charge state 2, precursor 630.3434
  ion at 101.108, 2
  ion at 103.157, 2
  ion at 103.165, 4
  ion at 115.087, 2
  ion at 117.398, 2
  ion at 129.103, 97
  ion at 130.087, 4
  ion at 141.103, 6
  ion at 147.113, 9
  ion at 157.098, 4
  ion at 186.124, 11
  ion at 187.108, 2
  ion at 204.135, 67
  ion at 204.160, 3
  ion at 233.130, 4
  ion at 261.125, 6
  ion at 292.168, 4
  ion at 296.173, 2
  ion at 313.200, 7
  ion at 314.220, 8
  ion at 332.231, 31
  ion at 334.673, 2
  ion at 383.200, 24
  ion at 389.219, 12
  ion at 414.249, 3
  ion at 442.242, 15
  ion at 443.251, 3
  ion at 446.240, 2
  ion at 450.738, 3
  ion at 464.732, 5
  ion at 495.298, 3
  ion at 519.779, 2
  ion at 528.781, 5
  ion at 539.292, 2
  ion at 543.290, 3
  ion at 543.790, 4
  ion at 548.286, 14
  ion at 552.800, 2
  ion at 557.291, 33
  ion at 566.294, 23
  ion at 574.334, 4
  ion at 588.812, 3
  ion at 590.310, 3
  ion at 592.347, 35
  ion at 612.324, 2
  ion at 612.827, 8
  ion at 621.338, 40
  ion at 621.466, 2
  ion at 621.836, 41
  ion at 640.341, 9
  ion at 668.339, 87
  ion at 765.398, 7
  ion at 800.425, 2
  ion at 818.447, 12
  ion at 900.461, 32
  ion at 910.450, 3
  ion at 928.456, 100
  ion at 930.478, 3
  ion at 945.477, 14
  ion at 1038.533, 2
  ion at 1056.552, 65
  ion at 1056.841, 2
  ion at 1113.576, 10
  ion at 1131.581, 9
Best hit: GVREPEPYKGK
Posterior probability: 0.99
Modified residues: none
Share of listed intensity explained: 89%
Backbone bonds with an ion: 9 of 10
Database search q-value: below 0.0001
Source protein: Large ribosomal subunit protein uL6 (rplF, A0A1M6G997)
Order not fixed by the main ion series: G1-V2
Peaks accounted for:
| m/z | ion |
|---|---|
| 101.108 | imm. K |
| 129.103 | a2+ |
| 130.087 | y1-NH3+ |
| 147.113 | y1+ |
| 157.098 | b2+ |
| 186.124 | y2-H2O+ |
| 187.108 | y2-NH3+ |
| 204.135 | y2+ |
| 233.130 | internal-PY-CO |
| 261.125 | internal-PY |
| 292.168 | internal-YK |
| 296.173 | b3-NH3+ |
| 313.200 | b3+ |
| 314.220 | y3-H2O+ |
| 332.231 | y3+ |
| 334.673 | b6++ |
| 383.200 | b7++ |
| 389.219 | internal-PYK |
| 414.249 | a4+ |
| 442.242 | b4+ |
| 446.240 | internal-PYKG |
| 464.732 | b8++ |
| 495.298 | y4+ |
| 519.779 | b9-H2O++ |
| 528.781 | b9++ |
| 539.292 | b5+ |
| 543.290 | y9-H2O++ |
| 543.790 | y9-NH3++ |
| 548.286 | b10-H2O++ |
| 557.291 | b10++ |
| 592.347 | y5+ |
| 621.338 | p-H2O++ |
| 621.836 | p-NH3++ |
| 640.341 | a6+ |
| 668.339 | b6+ |
| 765.398 | b7+ |
| 818.447 | y7+ |
| 900.461 | a8+ |
| 910.450 | b8-H2O+ |
| 928.456 | b8+ |
| 1038.533 | b9-H2O+ |
| 1056.552 | b9+ |
| 1113.576 | b10+ |

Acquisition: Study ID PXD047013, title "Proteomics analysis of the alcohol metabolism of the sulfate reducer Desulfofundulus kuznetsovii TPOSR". Derived from Desulfofundulus sp. TPOSR. Protein cleavage by trypsin. Instrument: Orbitrap Exploris 480 (fragmentation by HCD).